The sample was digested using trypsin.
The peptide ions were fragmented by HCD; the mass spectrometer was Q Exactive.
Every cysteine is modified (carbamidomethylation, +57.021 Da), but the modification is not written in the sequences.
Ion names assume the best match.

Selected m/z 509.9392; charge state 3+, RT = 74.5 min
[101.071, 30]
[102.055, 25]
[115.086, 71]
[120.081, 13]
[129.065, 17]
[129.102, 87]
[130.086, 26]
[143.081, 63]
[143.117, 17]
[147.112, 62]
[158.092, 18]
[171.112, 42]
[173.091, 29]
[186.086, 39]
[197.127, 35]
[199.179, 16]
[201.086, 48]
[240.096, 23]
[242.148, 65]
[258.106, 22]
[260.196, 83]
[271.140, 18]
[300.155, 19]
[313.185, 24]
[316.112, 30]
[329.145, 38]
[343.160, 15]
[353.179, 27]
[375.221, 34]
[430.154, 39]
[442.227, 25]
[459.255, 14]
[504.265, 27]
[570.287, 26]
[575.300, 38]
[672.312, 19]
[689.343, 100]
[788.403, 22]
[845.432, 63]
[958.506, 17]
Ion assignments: 147.112 -> y1+ +K, 260.196 -> y2+ +I, 375.221 -> y3+ +D, 504.265 -> y4+ +E, 575.300 -> y5+ +A, 689.343 -> y6+ +N, 788.403 -> y7+ +V, 845.432 -> y8+ +G, 143.081 -> b2+ +AA, 242.148 -> b3+ +V, 313.185 -> b4+ +A, 442.227 -> b5+ +E, 570.287 -> b6+ +Q, 129.102 -> y1-H2O+, 130.086 -> y1-NH3+, 672.312 -> y6-NH3+, 115.086 -> a2+, 143.117 -> internal AV-CO, 158.092 -> internal NA-CO, 171.112 -> internal AV, 173.091 -> internal AE-CO, 186.086 -> internal NA, 201.086 -> internal AE, 240.096 -> internal EQ-H2O, 258.106 -> internal EQ, 271.140 -> internal GVN, 300.155 -> internal VAE, 316.112 -> internal AED, 329.145 -> internal AEQ, 430.154 -> internal NAED, 101.071 -> immonium Q, 102.055 -> immonium E
Best candidate: AAVAEQLGVNAEDIK
Confidence: almost certain
Modified residues: none; Molecular formula: C65H110N18O24; Calculated mass: 1526.7940 Da; Matched intensity: 89%; Cleavages seen: 13 of 14; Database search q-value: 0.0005; Precursor neutral mass: 1526.796 Da; Stretches of unproven order: none